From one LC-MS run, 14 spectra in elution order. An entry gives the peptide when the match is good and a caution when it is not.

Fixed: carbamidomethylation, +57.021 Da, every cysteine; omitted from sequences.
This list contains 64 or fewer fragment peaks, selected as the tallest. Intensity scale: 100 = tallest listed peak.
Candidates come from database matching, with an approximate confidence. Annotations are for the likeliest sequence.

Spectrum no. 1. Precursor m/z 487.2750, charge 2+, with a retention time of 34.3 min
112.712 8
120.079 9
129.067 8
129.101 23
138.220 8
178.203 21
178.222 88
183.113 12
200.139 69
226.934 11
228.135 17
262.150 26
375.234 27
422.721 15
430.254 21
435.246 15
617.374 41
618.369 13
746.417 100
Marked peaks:
262.150	y2
375.234	y3
617.374	y4
746.417	y5
430.254	y6^2
228.135	b2
200.139	a2
Putative peptide: NLEK[GG]ISR
Estimated probability: 99%
Modifications: a diglycine remnant of ubiquitin on K4
Observed mass: 972.535 Da
Order taken from the database: S6-R7

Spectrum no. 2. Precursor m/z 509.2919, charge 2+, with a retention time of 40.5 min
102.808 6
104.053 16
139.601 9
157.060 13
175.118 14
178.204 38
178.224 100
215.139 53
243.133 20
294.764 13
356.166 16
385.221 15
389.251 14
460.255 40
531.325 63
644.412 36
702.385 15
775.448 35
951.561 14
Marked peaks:
389.251	y2
531.325	y4
644.412	y5
775.448	y6
243.133	b2
356.166	b3-H2O
215.139	a2
385.221	int. AAK[GG]
104.053	imm(M)
Putative peptide: EIMLAAK[GG]K
Estimated probability: 55%
Close rivals: EIMLAAKK[GG] [45%]
Too few site-determining ions to place the modification firmly.
Observed mass: 1016.569 Da

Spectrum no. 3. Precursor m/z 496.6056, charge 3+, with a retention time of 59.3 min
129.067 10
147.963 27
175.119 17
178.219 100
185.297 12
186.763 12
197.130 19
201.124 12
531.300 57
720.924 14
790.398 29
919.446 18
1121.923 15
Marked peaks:
175.119	y1
531.300	y4
790.398	y6
919.446	y7
Putative peptide: QITLLECVGK[GG]GR
Estimated probability: 90%
Modifications: a diglycine remnant of ubiquitin on K10
Observed mass: 1486.795 Da
Order taken from the database: Q1-L5, C7-V8, G9-G11

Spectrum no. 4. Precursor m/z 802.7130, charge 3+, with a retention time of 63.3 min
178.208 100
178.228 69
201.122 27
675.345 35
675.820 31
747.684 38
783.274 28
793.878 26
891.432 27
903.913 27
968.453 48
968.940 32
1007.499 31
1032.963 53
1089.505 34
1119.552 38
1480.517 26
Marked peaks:
675.345	y6
903.913	y14^2
968.453	y15^2
1032.963	y16^2
1089.505	y17^2
201.122	a2
Putative peptide: DLLEETQRK[GG]DEEMGSLQDR
Estimated probability: 90%
Modifications: a diglycine remnant of ubiquitin on K9
Observed mass: 2405.117 Da
Order taken from the database: D1-L2, T6-M13, G14-R19

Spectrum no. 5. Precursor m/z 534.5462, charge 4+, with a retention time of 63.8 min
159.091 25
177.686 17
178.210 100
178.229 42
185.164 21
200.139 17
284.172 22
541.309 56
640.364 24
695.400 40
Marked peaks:
284.172	y2
541.309	y5
640.364	y12^2
159.091	imm(W)
Putative peptide: SPK[GG]DKWQPLLSTVTGVHK
Estimated probability: 35%
Close rivals: SPKDK[GG]WQPLLSTVTGVHK [25%]
Too few site-determining ions to place the modification firmly.
Observed mass: 2134.156 Da

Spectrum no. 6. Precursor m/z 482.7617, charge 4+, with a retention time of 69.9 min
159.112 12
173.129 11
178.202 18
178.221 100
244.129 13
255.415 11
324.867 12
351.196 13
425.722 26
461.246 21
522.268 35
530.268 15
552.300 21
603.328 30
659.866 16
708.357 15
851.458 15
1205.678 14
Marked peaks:
522.268	y4
708.357	y6
425.722	b6^2
461.246	b7^2
244.129	y2-NH3
552.300	b9-H2O^2
Putative peptide: LK[GG]DIEHALSVSVFNNK
Estimated probability: 90%
Modifications: a diglycine remnant of ubiquitin on K2
Observed mass: 1927.018 Da
Order taken from the database: L1-H6, L8-V10, S11-V12, F13-K16

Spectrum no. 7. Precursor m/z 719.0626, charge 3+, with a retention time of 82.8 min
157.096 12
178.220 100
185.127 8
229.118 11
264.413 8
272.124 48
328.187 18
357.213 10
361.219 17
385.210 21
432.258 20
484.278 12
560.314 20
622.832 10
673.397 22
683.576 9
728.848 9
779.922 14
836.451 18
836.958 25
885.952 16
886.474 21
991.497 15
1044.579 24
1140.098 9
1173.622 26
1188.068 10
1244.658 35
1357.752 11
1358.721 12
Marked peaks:
361.219	y3
432.258	y4
560.314	y5
673.397	y6
1044.579	y8
1173.622	y9
1244.658	y10
622.832	y10^2
1357.752	y11
779.922	y13^2
836.451	y14^2
157.096	b2
272.124	b3
385.210	b4
484.278	b5
357.213	a4
185.127	int. LA
229.118	int. DL
328.187	int. VDL
836.958	y14^2 isotope
Putative peptide: GVDLVLNSLAEEK[GG]LQASVR
Estimated probability: 99%
Modifications: a diglycine remnant of ubiquitin on K13
Observed mass: 2154.166 Da
Order taken from the database: G1-V2, N7-S8, E12-K13, S17-R19

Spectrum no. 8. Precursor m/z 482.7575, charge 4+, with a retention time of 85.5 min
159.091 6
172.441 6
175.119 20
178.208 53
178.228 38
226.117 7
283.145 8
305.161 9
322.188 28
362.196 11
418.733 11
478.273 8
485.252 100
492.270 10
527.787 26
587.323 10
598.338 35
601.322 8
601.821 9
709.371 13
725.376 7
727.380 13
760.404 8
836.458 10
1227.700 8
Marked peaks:
175.119	y1
322.188	y2
485.252	y3
598.338	y4
727.380	y5
362.196	b6^2
836.458	b7
418.733	b7^2
492.270	b8^2
527.787	b9^2
601.322	b10^2
305.161	y2-NH3
709.371	y5-H2O
226.117	b2-NH3
601.821	b10^2 isotope
Putative peptide: NKIETHLFAFEIYFR
Estimated probability: 99%
Modifications: none
Observed mass: 1927.001 Da
Order taken from the database: N1-H6

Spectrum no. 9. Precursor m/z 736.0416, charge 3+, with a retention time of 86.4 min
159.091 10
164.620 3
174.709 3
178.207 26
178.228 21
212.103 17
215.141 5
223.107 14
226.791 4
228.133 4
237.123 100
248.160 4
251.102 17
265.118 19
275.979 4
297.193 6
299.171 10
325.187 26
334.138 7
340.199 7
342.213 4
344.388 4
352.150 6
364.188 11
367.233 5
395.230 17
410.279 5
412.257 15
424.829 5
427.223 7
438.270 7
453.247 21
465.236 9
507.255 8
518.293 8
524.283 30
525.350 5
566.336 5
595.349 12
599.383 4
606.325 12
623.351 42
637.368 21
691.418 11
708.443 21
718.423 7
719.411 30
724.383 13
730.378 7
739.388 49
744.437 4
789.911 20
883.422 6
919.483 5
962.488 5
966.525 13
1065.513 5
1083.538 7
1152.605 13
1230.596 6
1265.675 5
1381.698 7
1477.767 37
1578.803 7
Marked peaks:
248.160	y2
395.230	y3
595.349	y5
724.383	y6
966.525	y7
1152.605	y8
1477.767	y11
739.388	y11^2
1578.803	y12
789.911	y12^2
265.118	b2
352.150	b3
962.488	y15-H2O^2
334.138	b3-H2O
237.123	a2
215.141	int. LT
223.107	int. YS-CO
251.102	int. YS
364.188	int. SYL
465.236	int. SYLT
159.091	imm(W)
Putative peptide: TYSYLTPDLWK[GG]ETVFTK
Estimated probability: 99%
Modifications: a diglycine remnant of ubiquitin on K11
Observed mass: 2205.103 Da
Order taken from the database: T1-Y2, Y4-L5, P7-L9, T13-V14, T16-K17

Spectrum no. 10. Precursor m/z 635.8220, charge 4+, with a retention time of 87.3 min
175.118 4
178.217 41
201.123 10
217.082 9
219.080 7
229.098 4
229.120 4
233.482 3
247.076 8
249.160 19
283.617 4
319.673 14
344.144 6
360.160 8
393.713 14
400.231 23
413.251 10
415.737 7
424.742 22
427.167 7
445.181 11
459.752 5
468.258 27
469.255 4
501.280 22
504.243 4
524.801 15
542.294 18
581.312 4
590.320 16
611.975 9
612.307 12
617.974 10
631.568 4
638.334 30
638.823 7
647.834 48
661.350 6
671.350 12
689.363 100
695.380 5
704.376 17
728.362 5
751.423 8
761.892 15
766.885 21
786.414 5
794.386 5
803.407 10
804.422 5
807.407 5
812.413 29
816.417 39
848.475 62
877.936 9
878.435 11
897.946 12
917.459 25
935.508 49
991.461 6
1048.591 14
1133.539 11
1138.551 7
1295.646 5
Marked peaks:
175.118	y1
400.231	y3
501.280	y4
638.334	y5
319.673	y5^2
751.423	y6
848.475	y7
424.742	y7^2
935.508	y8
468.258	y8^2
1048.591	y9
524.801	y9^2
590.320	y10^2
647.834	y11^2
704.376	y12^2
761.892	y13^2
812.413	y14^2
877.936	y15^2
617.974	y16^3
413.251	b3
542.294	b4
689.363	b5
786.414	b6
393.713	b6^2
917.459	b7
1133.539	b9
415.737	y7-H2O^2
581.312	y10-H2O^2
638.823	y11-H2O^2
803.407	y14-H2O^2
671.350	b5-H2O
794.386	b13-H2O^2
631.568	p-NH3^4
201.123	int. LS
217.082	int. TD
219.080	int. DM-CO
229.120	int. DL
247.076	int. DM
344.144	int. DLD
360.160	int. LDM
878.435	y15^2 isotope
Putative peptide: K[GG]GLEFPMTDLDMLSPIHTPQR
Estimated probability: 99%
Modifications: a diglycine remnant of ubiquitin on K1
Observed mass: 2539.259 Da
Order taken from the database: K1-L3, P19-Q20

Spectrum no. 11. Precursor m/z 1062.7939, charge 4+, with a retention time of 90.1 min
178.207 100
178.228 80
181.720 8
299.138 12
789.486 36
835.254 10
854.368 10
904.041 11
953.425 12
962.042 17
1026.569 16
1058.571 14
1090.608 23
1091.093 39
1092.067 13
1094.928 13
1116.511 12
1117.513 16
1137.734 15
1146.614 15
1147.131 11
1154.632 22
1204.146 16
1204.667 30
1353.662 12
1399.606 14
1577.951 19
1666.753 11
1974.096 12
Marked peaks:
1137.734	y9
1577.951	y13
789.486	y13^2
904.041	y15^2
1090.608	y18^2
1154.632	y19^2
1204.146	y20^2
854.368	b7
953.425	b8
1399.606	b12
299.138	a2
Putative peptide: YYPTAEEVYGPEVETIVQEEDTQPLTEPIIKPVK[GG]TK
Estimated probability: 55%
Close rivals: YYPTAEEVYGPEVETIVQEEDTQPLTEPIIK[GG]PVKTK [25%]
Too few site-determining ions to place the modification firmly.
Observed mass: 4247.146 Da

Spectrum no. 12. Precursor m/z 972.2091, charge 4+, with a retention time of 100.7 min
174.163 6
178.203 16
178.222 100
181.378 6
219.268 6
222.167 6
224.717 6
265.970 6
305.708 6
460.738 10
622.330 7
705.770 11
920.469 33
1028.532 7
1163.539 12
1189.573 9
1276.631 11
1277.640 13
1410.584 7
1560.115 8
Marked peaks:
920.469	y7
460.738	y7^2
1276.631	y10
705.770	b12^2
1277.640	y10 isotope
Putative peptide: SKDEEADNDNYEVLFNLEELK[GG]LDQPFIDCIR
Estimated probability: 50%
Close rivals: SK[GG]DEEADNDNYEVLFNLEELKLDQPFIDCIR [10%]
Too few site-determining ions to place the modification firmly.
Observed mass: 3884.807 Da

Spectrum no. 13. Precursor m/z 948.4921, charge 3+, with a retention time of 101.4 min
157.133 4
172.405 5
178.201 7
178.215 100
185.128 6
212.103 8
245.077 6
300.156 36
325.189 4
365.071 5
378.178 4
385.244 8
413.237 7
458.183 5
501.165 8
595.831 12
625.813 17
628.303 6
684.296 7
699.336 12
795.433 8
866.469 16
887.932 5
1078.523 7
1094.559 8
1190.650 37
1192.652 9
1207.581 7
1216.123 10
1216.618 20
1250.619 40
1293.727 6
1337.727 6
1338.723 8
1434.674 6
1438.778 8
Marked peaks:
795.433	y6
866.469	y7
1190.650	y10
595.831	y10^2
1337.727	y11
1438.778	y12
1216.123	y22^2
185.128	b2
300.156	b3
413.237	b4
1207.581	y22-NH3^2
157.133	a2
385.244	a4
325.189	int. PNI
1216.618	y22^2 isotope
1338.723	y11 isotope
Putative peptide: ALDLPSSGEGLAFFTFPNIASATK[GG]FK
Estimated probability: 85%
Close rivals: ALDLPSSGEGLAFFTFPNIASATKFK[GG] [5%]
Too few site-determining ions to place the modification firmly.
Modifications: a diglycine remnant of ubiquitin on K24
Observed mass: 2842.454 Da
Order taken from the database: A1-L2, P5-F14, P17-I19, S21-K26

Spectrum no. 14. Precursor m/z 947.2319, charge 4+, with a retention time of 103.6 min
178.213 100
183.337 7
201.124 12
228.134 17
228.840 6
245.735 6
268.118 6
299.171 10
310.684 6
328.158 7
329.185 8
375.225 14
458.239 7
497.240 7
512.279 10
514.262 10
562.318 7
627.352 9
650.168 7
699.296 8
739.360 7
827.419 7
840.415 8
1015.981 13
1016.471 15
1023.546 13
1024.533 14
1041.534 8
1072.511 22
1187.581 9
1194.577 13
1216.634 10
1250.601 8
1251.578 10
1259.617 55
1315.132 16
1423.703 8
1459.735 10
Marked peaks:
375.225	y3
1216.634	y10
1259.617	y20^2
1423.703	y23^2
228.134	b2
299.171	b3
514.262	b5
627.352	b6
1315.132	y21-NH3^2
497.240	b5-NH3
739.360	b7-NH3
1023.546	b10-H2O
1024.533	b10-NH3
329.185	int. TNI
Putative peptide: LNATNIELATVQPGQNFHMFTK[GG]EELEEVIKDI
Estimated probability: 90%
Modifications: a diglycine remnant of ubiquitin on K22
Observed mass: 3784.898 Da
Order taken from the database: L1-N2, T4-N5, E7-A9, T10-Q12, P13-K22, E23-I29, K30-I32

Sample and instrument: The biological material was derived from Homo sapiens. Sample details: strain: HEK293T; material: cells; genotype: mysterin RING finger and RZ finger mutant (H4014N/H4509A) overexpression; extract: K-ε-GG ubiquitin remnant peptide enrichment. The protease here was trypsin. Acquired on Orbitrap Fusion Lumos with HCD.